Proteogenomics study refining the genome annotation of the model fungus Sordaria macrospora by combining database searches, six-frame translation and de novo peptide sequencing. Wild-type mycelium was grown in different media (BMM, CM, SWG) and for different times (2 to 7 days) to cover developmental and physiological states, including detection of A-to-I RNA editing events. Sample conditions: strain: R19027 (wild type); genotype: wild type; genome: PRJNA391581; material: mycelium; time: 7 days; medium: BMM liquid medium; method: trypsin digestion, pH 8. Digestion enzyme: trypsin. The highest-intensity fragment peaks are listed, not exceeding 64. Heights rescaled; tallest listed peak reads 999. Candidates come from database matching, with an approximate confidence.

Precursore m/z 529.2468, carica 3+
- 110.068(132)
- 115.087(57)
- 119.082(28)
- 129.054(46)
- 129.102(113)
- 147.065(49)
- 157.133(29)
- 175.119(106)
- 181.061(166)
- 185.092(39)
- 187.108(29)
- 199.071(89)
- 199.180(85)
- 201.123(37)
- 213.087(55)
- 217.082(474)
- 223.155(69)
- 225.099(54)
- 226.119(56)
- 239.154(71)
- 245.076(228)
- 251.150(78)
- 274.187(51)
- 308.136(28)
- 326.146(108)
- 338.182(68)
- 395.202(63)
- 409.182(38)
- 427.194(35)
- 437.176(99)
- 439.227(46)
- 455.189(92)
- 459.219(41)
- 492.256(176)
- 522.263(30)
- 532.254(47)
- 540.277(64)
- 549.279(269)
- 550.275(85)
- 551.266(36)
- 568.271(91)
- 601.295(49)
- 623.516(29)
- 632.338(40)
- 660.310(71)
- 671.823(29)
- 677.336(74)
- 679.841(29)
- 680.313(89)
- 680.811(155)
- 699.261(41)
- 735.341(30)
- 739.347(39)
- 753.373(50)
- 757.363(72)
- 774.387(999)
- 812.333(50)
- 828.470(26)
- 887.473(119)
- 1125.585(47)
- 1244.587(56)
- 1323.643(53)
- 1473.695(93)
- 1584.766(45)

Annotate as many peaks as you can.
y(1) = 175.119, a(2) = 217.082, int HL-CO = 223.155, int SH = 225.099, int PQ = 226.119, b(2) = 245.076, int HL = 251.150, int TSH-H2O = 308.136, int TSH = 326.146, y(2) = 338.182, y(3) = 395.202, int TSHL = 439.227, int ETSH = 455.189, y(4) = 492.256, y(5)-NH3 = 532.254, y(5) = 549.279, y(6)-NH3 = 660.310, y(6) = 677.336, b(6) = 699.261, y(7)-NH3 = 757.363, y(7) = 774.387, b(7) = 812.333, y(8) = 887.473, y(12)-H2O = 1323.643

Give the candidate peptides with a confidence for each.
* DEETSHLPQGPGYR - 0.99

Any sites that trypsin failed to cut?
No site was missed.

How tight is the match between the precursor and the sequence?
+1.1 ppm, based on a calculated m/z of 529.2462.

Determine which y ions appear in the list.
y1, y2, y3, y4, y5, y6, y7 and y8.